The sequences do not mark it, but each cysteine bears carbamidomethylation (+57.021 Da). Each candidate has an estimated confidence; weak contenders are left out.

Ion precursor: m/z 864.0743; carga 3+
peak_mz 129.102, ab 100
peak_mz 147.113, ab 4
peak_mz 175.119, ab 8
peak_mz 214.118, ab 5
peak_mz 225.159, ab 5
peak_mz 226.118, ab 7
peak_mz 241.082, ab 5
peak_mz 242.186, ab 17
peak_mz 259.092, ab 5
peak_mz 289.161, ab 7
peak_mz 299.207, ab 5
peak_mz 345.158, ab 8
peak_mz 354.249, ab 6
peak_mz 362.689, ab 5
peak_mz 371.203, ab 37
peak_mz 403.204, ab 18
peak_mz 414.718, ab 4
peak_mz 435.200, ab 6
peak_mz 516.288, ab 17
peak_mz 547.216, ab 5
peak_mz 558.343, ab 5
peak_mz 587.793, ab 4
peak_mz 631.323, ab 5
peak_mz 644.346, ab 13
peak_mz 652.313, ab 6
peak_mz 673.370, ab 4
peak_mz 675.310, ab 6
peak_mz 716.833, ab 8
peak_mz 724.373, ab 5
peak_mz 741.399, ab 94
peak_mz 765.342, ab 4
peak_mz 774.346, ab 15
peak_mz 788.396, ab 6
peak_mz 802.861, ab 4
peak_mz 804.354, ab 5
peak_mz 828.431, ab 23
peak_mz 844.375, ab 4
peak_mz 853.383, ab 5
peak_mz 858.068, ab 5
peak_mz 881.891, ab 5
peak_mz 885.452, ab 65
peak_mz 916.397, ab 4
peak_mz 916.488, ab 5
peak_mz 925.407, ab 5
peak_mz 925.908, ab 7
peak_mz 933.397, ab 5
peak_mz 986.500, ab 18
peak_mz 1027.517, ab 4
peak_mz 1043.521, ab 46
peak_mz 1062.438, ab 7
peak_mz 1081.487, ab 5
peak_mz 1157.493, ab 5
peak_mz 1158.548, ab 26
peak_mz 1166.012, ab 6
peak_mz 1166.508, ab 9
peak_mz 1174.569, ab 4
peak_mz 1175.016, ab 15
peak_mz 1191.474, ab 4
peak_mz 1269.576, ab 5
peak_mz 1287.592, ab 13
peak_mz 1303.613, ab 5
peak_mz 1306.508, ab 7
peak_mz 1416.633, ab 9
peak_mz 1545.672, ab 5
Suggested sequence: LKGMKDDKEEEEDGTGSPQLNNR (confidence 99%)
Molecular formula: C104H172N32O43S | Explained intensity: 77% | Species: Homo sapiens | Measured neutral mass: 2589.201 Da | Order taken from the database: L1-K2, M4-K5
Fragment matches:
741.399 y6
885.452 y8
1043.521 y10
371.203 y6++
1158.548 y11
828.431 y7
986.500 y9
403.204 y3
516.288 y4
242.186 b2
1175.016 y21++
774.346 b13++
644.346 y5
1287.592 y12
1166.508 y21-NH3++
1416.633 y13
716.833 b12++
175.119 y1
925.908 b17++ isotope
226.118 internal PQ
289.161 y2
652.313 b11++
1166.012 y21-H2O++
788.396 b7
259.092 internal EE
916.488 b8
724.373 y6-NH3
241.082 internal EE-H2O
853.383 b15++
1545.672 y14
225.159 b2-NH3
299.207 b3
925.407 b17++
858.068 parent-H2O+++
362.689 y6-NH3++
1269.576 y12-H2O
881.891 b16++
558.343 b5
1303.613 b11
844.375 b15-H2O++
414.718 y7++
916.397 b17-H2O++
587.793 b10++
1174.569 b10
673.370 b6
765.342 b13-H2O++
1027.517 b9-H2O
802.861 b14++

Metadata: Taxon: Homo sapiens. Sample conditions: clinical group: histologically normal; time: fetal; material: liver; extract: basic reversed-phase peptide fractionation; method: basic reversed-phase fractionation, LTQ Orbitrap Elite; fraction: 07. The proteins had been digested by trypsin. These are HCD spectra.